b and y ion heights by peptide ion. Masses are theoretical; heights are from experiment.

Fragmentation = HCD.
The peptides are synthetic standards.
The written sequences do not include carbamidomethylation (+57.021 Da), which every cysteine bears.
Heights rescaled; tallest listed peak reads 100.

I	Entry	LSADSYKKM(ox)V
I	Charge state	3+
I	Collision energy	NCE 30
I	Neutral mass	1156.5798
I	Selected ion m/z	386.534
|| Ion m/z || RelativeIntensity || Annotation ||
|| 118.086 || 15.1 || y1 ||
|| 201.123 || 26.9 || b2 ||
|| 265.122 || 15.1 || y2 ||
|| 386.207 || 37.6 || y6(2+) ||
|| 393.217 || 26.9 || y3 ||
|| 443.721 || 36.5 || y7(2+) ||
|| 447.240 || 26.9 || b8(2+) ||
|| 479.239 || 39.8 || y8(2+) ||
|| 521.312 || 17.2 || y4 ||
|| 522.755 || 100.0 || y9(2+) ||
|| 684.375 || 15.1 || y5 ||
|| 771.407 || 26.9 || y6 ||
|| 886.434 || 43.0 || y7 ||

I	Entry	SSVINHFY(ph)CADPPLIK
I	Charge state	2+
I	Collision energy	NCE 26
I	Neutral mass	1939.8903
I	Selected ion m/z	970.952
|| Ion m/z || RelativeIntensity || Annotation ||
|| 147.113 || 1.0 || y1 ||
|| 260.197 || 2.0 || y2 ||
|| 274.140 || 1.0 || b3 ||
|| 470.334 || 1.0 || y4 ||
|| 567.386 || 100.0 || y5 ||
|| 638.326 || 2.0 || b6 ||
|| 720.823 || 3.0 || y11(2+) ||
|| 736.289 || 4.0 || b12(2+) ||
|| 777.844 || 6.0 || y12(2+) ||
|| 784.816 || 1.0 || b13(2+) ||
|| 785.394 || 3.0 || b7 ||
|| 834.386 || 3.0 || y13(2+) ||
|| 841.358 || 1.0 || b14(2+) ||
|| 897.900 || 1.0 || b15(2+) ||
|| 1028.424 || 1.0 || b8 ||
|| 1156.511 || 3.0 || y9 ||
|| 1303.579 || 3.0 || y10 ||
|| 1374.518 || 74.0 || b11 ||

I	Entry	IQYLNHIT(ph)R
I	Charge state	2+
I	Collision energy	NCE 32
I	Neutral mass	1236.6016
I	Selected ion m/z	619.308
|| Ion m/z || RelativeIntensity || Annotation ||
|| 175.119 || 12.0 || y1 ||
|| 242.150 || 100.0 || b2 ||
|| 405.213 || 35.0 || b3 ||
|| 720.319 || 11.0 || y5 ||
|| 769.399 || 10.0 || b6 ||
|| 833.403 || 6.0 || y6 ||
|| 882.483 || 13.0 || b7 ||
|| 996.466 || 28.0 || y7 ||